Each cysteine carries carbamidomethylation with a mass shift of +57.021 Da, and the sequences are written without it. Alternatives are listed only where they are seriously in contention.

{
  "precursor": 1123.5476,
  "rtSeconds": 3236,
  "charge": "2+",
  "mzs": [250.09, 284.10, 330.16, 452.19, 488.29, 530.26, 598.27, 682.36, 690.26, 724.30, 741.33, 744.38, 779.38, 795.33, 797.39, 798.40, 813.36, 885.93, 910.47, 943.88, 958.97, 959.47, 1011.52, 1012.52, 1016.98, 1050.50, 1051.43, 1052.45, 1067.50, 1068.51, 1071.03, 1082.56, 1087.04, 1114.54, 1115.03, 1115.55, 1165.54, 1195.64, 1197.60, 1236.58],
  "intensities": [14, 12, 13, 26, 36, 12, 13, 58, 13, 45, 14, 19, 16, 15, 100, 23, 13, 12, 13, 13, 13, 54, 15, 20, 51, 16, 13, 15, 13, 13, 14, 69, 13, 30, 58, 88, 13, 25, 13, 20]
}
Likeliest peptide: LTDFSCAQQIATIDGHNINK 99%
Modified residues: only the fixed ones
Chemical formula: C95H152N28O33S
Share of listed intensity explained: 50%
Cleavages seen: 11 of 19
Measured neutral mass: 2245.081 Da
Order not fixed by the main ion series: L1-D3, F4-C6, G15-H16, N17-N19
Interpreted peaks:
* 330.16 = b3
* 488.29 = y4
* 682.36 = y6
* 724.30 = b6
* 779.38 = y7-H2O
* 795.33 = b7
* 797.39 = y7
* 910.47 = y8
* 958.97 = y17++
* 1011.52 = y9
* 1050.50 = b19++
* 1082.56 = y10
* 1114.54 = parent-H2O++
* 1115.03 = parent-NH3++
* 1195.64 = y11

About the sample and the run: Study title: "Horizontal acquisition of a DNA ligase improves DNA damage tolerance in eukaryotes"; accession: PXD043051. The sample originates from Adineta vaga. Sample details: material: whole animal soluble protein extract. The protease here was trypsin. Which instrument? timsTOF Pro.